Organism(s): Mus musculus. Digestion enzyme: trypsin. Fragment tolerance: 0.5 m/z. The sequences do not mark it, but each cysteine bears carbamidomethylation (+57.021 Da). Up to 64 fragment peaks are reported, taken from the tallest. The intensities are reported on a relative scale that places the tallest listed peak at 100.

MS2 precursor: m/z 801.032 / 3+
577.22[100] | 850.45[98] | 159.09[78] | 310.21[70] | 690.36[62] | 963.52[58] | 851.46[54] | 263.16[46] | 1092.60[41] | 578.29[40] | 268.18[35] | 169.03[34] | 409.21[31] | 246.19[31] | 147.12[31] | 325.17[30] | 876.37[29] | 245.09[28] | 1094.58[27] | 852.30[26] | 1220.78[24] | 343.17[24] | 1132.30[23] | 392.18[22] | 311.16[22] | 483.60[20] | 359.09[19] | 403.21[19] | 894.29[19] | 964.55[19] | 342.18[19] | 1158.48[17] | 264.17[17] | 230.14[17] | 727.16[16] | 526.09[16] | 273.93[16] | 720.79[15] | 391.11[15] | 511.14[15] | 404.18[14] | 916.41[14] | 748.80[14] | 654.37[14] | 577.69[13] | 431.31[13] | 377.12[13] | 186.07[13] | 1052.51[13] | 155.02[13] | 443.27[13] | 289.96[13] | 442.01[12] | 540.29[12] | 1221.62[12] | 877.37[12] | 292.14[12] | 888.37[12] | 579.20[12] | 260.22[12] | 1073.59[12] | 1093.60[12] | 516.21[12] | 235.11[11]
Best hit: FDECPSGTWTQEICLPAVYK (confidence 99%)
Modifications: only the fixed ones
Elemental formula: C107H157N25O34S2
Explained intensity: 54%
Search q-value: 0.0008
Fragment assignments:
577.22[100] y5 | 850.45[98] y7 | 159.09[78] imm(W) | 310.21[70] y2 | 690.36[62] y6 | 963.52[58] y8 | 851.46[54] y7 isotope | 263.16[46] b2 | 1092.60[41] y9 | 578.29[40] ? | 268.18[35] ? | 169.03[34] ? | 409.21[31] y3 | 246.19[31] ? | 147.12[31] y1 | 325.17[30] ? | 876.37[29] b8-18 | 245.09[28] b2-18 | 1094.58[27] ? | 852.30[26] ? | 1220.78[24] y10 | 343.17[24] ? | 1132.30[23] ? | 392.18[22] b3 | 311.16[22] ? | 483.60[20] ? | 359.09[19] ? | 403.21[19] ? | 894.29[19] b8 | 964.55[19] y8 isotope | 342.18[19] ? | 1158.48[17] ? | 264.17[17] ? | 230.14[17] ? | 727.16[16] ? | 526.09[16] ? | 273.93[16] ? | 720.79[15] ? | 391.11[15] ? | 511.14[15] ? | 404.18[14] ? | 916.41[14] ? | 748.80[14] ? | 654.37[14] ? | 577.69[13] ? | 431.31[13] ? | 377.12[13] ? | 186.07[13] ? | 1052.51[13] ? | 155.02[13] ? | 443.27[13] ? | 289.96[13] ? | 442.01[12] ? | 540.29[12] ? | 1221.62[12] y10 isotope | 877.37[12] b8-18 isotope | 292.14[12] y2-18 | 888.37[12] ? | 579.20[12] ? | 260.22[12] ? | 1073.59[12] ? | 1093.60[12] y9 isotope | 516.21[12] ? | 235.11[11] a2